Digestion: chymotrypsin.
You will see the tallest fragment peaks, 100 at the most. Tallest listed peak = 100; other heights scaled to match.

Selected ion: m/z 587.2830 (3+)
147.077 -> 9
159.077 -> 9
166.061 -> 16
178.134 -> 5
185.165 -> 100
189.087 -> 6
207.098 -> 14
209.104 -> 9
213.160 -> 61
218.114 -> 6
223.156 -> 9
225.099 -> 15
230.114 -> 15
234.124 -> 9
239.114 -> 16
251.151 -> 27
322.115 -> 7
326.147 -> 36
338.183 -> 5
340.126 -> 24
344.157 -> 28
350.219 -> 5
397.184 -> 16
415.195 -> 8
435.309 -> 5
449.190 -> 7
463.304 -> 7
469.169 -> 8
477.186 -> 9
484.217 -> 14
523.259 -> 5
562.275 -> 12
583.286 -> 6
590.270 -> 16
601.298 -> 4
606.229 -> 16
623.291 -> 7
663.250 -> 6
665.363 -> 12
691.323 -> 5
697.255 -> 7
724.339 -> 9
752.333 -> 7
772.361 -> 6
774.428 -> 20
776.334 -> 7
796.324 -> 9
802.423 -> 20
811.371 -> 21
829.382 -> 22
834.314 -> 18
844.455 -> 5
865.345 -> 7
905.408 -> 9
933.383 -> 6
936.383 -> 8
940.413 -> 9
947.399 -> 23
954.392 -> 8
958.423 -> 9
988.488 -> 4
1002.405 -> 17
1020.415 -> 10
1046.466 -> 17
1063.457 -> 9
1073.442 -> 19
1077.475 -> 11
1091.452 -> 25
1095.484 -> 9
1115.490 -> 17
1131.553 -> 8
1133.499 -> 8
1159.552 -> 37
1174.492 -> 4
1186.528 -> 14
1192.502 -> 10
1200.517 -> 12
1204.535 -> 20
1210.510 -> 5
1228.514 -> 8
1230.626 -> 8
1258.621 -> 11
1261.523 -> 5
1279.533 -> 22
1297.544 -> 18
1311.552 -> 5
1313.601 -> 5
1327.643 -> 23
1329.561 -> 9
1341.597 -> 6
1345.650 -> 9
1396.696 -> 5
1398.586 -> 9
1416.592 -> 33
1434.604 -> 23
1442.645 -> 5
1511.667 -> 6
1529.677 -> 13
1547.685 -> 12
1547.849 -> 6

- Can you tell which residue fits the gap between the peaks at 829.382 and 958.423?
  The observed gap, 129.041, agrees with the residue mass of glutamate (E), 129.043.

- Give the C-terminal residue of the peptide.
  That is serine (S).

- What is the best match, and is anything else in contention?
  #1 LVIHSDHEGGNVSAHTS 99%

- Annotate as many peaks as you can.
  m/z 159.077: SA internal
m/z 185.165: a2
m/z 189.087: y2-H2O
m/z 207.098: y2
m/z 209.104: AH internal
m/z 213.160: b2
m/z 223.156: IH-CO internal
m/z 225.099: HS internal
m/z 239.114: HT internal
m/z 251.151: IH internal
m/z 322.115: HSD-H2O internal
m/z 326.147: y3-H2O
m/z 338.183: IHS internal
m/z 340.126: HSD internal
m/z 344.157: y3
m/z 350.219: VIH internal
m/z 397.184: y4-H2O
m/z 415.195: y4
m/z 435.309: a4
m/z 463.304: b4
m/z 469.169: SDHE internal
m/z 477.186: HSDH internal
m/z 484.217: y5-H2O
m/z 523.259: b10(2+)
m/z 583.286: y6-H2O
m/z 601.298: y6
m/z 665.363: b6
m/z 772.361: y8
m/z 774.428: a7
m/z 802.423: b7
m/z 811.371: y9-H2O
m/z 829.382: y9
m/z 940.413: y10-H2O
m/z 958.423: y10
m/z 988.488: b9
m/z 1077.475: y11-H2O
m/z 1095.484: y11
m/z 1131.553: a11
m/z 1159.552: b11
m/z 1192.502: y12-H2O
m/z 1210.510: y12
m/z 1230.626: a12
m/z 1258.621: b12
m/z 1279.533: y13-H2O
m/z 1297.544: y13
m/z 1327.643: b13-H2O
m/z 1345.650: b13
m/z 1416.592: y14-H2O
m/z 1434.604: y14
m/z 1529.677: y15-H2O
m/z 1547.685: y15

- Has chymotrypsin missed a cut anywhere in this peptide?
  Missed sites: 1, after L1.

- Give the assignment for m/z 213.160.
  The peak at m/z 213.160 is b2: the first 2 residues (LV), charge 1+.

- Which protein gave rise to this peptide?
  Probable citrate synthase, mitochondrial (cts-1, P34575), residues 261 to 277.

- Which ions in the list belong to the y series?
  y2, y3, y4, y6, y8, y9, y10, y11, y12, y13, y14 and y15.